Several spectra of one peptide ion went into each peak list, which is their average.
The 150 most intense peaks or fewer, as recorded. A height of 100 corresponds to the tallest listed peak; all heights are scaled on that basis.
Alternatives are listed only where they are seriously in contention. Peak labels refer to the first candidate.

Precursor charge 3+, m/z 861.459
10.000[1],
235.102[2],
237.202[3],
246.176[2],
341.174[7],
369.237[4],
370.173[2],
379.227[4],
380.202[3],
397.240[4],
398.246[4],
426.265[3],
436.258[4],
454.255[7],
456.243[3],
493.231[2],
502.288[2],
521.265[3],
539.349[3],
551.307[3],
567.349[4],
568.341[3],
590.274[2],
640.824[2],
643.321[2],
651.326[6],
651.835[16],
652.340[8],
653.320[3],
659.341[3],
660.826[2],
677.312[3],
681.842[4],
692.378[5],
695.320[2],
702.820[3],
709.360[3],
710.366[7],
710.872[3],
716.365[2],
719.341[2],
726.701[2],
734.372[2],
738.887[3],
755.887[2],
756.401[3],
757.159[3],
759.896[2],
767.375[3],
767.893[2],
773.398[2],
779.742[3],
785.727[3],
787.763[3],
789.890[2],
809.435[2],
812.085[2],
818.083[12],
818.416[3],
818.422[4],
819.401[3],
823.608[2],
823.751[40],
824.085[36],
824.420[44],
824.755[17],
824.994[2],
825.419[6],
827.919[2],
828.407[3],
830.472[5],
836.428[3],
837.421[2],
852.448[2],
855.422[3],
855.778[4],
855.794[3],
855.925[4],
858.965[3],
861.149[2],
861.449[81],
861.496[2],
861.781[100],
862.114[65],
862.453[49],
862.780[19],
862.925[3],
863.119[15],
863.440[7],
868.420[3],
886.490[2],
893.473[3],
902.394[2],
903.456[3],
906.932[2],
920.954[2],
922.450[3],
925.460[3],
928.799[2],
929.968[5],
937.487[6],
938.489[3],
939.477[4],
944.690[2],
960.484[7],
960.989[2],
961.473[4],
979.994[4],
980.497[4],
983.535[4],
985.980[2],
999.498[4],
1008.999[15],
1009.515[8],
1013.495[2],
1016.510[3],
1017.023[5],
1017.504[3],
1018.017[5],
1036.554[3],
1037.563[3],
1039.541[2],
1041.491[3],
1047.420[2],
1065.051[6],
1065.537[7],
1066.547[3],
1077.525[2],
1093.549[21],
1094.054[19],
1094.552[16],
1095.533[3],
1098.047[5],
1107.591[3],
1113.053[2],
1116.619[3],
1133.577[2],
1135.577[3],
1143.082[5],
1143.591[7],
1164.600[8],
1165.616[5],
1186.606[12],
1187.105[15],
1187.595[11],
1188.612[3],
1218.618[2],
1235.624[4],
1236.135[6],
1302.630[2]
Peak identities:
- 246.176: y2+
- 341.174: internal-PSVG
- 379.227: b4-H2O+
- 397.240: b4+
- 426.265: a5+
- 436.258: b5-H2O+
- 454.255: b5+
- 539.349: a6+
- 551.307: y5+
- 567.349: b6+
- 651.326: y13++
- 823.751: y24+++
- 824.085: y24+++ isotope
- 824.420: y24+++ 2nd isotope
- 824.755: y24+++ 3rd isotope
- 827.919: y16-NH3++
- 828.407: y16-NH3++ isotope
- 836.428: y16++
- 855.422: parent-H2O+++
- 855.778: parent-NH3+++
- 861.449: parent+++
- 861.781: parent+++ isotope
- 862.114: parent+++ 2nd isotope
- 862.453: parent+++ 3rd isotope
- 893.473: b9-H2O+
- 920.954: y17-NH3++
- 937.487: y9+
- 938.489: y9+ isotope
- 979.994: y18++
- 980.497: y18++ isotope
- 999.498: y19-H2O++
- 1016.510: b20++
- 1017.023: b20++ isotope
- 1036.554: y10+
- 1037.563: y10+ isotope
- 1039.541: b10+
- 1065.051: y20++
- 1065.537: y20++ isotope
- 1093.549: y21++
- 1094.054: y21++ isotope
- 1094.552: y21++ 2nd isotope
- 1098.047: b21++
- 1107.591: y11+
- 1133.577: b22++
- 1135.577: b11-NH3+
- 1143.082: y22++
- 1143.591: y22++ isotope
- 1164.600: y12+
- 1165.616: y12+ isotope
- 1186.606: y23++
- 1187.105: y23++ isotope
- 1187.595: y23++ 2nd isotope
- 1218.618: b24++
Putative peptide: IPSVGLGTWQIEHGAVSDAIYAAVK
P(correct): 99%
Other candidates: none
Mods: none; Chemical formula: C118H184N30O35; Bond coverage: 19 of 24; Order not fixed by the main ion series: T8-W9, I11-E12, S17-I20

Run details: Sample from Zea mays. Fragmentation used: CID.